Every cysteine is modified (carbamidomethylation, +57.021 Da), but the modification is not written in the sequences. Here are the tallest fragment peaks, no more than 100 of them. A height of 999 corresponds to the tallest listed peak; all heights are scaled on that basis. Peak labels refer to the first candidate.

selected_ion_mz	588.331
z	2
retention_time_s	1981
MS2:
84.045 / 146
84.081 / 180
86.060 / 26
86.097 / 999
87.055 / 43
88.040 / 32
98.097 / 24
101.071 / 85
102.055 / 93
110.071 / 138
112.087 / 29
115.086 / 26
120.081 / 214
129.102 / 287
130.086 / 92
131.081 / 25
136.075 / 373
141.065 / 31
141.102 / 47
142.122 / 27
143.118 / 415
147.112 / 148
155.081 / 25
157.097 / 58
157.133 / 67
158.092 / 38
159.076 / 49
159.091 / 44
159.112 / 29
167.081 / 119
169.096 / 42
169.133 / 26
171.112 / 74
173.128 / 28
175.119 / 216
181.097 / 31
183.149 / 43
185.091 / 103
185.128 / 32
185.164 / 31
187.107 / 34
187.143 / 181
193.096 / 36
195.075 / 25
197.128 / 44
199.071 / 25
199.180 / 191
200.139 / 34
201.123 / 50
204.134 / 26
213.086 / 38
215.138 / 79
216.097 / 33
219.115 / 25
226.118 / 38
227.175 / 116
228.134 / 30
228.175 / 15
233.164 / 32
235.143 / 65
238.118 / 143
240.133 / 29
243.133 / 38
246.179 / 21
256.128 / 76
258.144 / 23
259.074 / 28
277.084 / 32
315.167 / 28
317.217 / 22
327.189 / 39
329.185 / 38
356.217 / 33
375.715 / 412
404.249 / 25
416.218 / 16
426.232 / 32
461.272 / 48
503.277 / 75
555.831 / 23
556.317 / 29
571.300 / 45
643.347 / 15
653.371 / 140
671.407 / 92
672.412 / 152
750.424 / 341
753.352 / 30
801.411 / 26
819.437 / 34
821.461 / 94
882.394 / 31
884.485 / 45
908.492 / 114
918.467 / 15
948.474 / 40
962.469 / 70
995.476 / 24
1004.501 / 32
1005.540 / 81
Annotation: 175.119 (y1); 556.317 (y6); 653.371 (y7); 327.189 (y7²⁺); 750.424 (y8); 375.715 (y8²⁺); 821.461 (y9); 908.492 (y10); 1005.540 (y11); 503.277 (y11²⁺); 171.112 (b2); 426.232 (b5); 158.092 (y1-NH3); 143.118 (a2); 228.134 (int GLG); 238.118 (int PSA-H2O); 256.128 (int PSA); 86.097 (imm L/I); 112.087 (imm R-NH3)
Leading candidate: AVPSAPPGLGGPR (99%)
Molecular formula: C52H86N16O15; Intensity explained: 41%; Cleavages seen: 7 of 12; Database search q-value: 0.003; Protein: LsmAD domain-containing protein (PHATRDRAFT_44892, B7FW14); Residues: 44-56

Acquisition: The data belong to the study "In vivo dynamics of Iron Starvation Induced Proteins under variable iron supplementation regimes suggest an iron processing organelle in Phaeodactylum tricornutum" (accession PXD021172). Organism(s): Phaeodactylum tricornutum. Conditions of this sample: material: cells. Digestion of the proteins employed trypsin. Spectrometer: Q Exactive Plus.